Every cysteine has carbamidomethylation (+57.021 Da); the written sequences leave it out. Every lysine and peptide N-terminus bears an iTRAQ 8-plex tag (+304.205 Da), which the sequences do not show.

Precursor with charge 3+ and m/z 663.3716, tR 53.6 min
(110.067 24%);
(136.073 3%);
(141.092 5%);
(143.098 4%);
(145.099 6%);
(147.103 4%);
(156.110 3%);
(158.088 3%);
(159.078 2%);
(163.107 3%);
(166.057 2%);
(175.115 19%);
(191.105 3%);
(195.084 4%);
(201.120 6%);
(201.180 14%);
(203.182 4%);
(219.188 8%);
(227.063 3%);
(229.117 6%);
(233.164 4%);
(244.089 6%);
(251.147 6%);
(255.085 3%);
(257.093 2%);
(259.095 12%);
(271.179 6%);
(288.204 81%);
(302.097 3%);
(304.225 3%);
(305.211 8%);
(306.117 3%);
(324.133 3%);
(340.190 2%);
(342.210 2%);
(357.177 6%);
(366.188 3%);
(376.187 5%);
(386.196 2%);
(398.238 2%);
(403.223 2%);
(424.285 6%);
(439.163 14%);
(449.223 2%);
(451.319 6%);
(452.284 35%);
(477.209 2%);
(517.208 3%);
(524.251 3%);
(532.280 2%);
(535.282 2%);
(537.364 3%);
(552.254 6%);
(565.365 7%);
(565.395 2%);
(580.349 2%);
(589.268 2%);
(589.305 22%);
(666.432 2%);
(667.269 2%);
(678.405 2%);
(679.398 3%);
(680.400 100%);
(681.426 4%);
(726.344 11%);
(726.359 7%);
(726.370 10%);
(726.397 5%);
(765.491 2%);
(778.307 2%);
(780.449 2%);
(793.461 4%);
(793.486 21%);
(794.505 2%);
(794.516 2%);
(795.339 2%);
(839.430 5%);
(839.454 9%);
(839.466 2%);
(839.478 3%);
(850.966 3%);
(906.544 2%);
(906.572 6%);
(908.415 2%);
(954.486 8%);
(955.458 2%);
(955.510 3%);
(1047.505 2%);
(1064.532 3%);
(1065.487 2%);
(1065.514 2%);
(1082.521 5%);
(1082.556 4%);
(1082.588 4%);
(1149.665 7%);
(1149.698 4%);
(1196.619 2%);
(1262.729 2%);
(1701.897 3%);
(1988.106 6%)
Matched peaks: {"175.115": "y1", "229.117": "LD internal", "271.179": "y2-NH3", "288.204": "y2", "305.211": "cleaved tag", "324.133": "HGE internal", "357.177": "LQD internal", "386.196": "y3-NH3", "403.223": "y3", "424.285": "a1", "439.163": "HGED internal", "452.284": "b1", "532.280": "y4", "537.364": "a2", "565.365": "b2", "589.305": "y5", "680.400": "b3", "726.359": "y6", "765.491": "a4", "793.486": "b4", "839.430": "y7", "906.572": "b5", "954.486": "y8", "1064.532": "y9-H2O", "1065.487": "y9-NH3", "1082.521": "y9", "1149.665": "b7", "1262.729": "b8"}
Plausible peptides:
1. FLDILQDLHGEDLR | 50%
2. FLDILQDLHGEDIR | 50%
The sequence fits with Ile and with Leu.

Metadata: Sample from Arachis hypogaea. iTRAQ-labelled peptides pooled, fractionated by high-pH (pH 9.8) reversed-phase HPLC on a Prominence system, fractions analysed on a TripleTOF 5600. Sample conditions: run type: fraction series; material: shell; extract: high-pH reversed-phase peptide fraction; itraq channels: mixed treatment conditions. Peptides were produced with trypsin as the protease. Tandem mass spectra were obtained on TripleTOF 5600.